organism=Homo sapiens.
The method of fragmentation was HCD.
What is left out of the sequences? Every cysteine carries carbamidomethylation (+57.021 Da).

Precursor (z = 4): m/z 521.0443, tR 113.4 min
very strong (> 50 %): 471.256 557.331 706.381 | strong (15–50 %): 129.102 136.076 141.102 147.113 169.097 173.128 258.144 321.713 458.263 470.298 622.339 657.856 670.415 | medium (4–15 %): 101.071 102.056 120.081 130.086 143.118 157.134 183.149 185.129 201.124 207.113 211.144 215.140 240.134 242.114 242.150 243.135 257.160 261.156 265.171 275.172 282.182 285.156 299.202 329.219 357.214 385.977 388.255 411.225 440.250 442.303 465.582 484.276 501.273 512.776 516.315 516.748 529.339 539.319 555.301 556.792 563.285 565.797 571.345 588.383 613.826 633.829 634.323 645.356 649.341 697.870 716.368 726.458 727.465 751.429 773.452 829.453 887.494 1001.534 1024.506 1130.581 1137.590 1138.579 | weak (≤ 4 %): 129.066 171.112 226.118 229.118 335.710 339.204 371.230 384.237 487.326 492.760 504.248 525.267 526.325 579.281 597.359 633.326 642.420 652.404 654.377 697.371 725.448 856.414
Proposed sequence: TVKEVLPALENNKEQIQK - 99%
Modified residues: none | Monoisotopic mass: 2080.1528 Da | Mass error: -2.3 ppm | Matched intensity: 73% | From protein: Prefoldin subunit 2 (PFDN2, Q9UHV9) | Position in protein: 82-99 | Taxon: Homo sapiens | Order not shown by the fragments: T1-V2
Explained peaks: immonium Q 101.071, immonium E 102.056, y1-H2O 129.102, y1-NH3 130.086, int(PA-CO) 141.102, y1 147.113, int(AL-CO) 157.134, int(PA) 169.097, a2 173.128, int(LP-CO) 183.149, int(AL) 185.129, b2 201.124, int(LP) 211.144, int(LE-CO) 215.140, int(EV) 229.118, int(QI) 242.150, int(LE) 243.135, y2-H2O 257.160, y2-NH3 258.144, y2 275.172, int(LPA) 282.182, b3 329.219, b6^2 335.710, int(VKE-H2O) 339.204, int(VKE) 357.214, y3-NH3 371.230, b7^2 384.237, y3 388.255, int(PALE) 411.225, b4-H2O 440.250, b4 458.263, int(KEVL) 470.298, y12^3 471.256, y8-NH3^2 492.760, y8^2 501.273, y4 516.315, int(PALEN) 525.267, a5 529.339, b5-H2O 539.319, y9-H2O^2 556.792, b5 557.331, y9^2 565.797, y10-NH3^2 613.826, y10^2 622.339, a6 642.420, y5 645.356, y11-NH3^2 649.341, b6-H2O 652.404, y11^2 657.856, b6 670.415, y12-H2O^2 697.371, y12-NH3^2 697.870, y12^2 706.381, y6 773.452, y7 887.494, y8 1001.534, y9 1130.581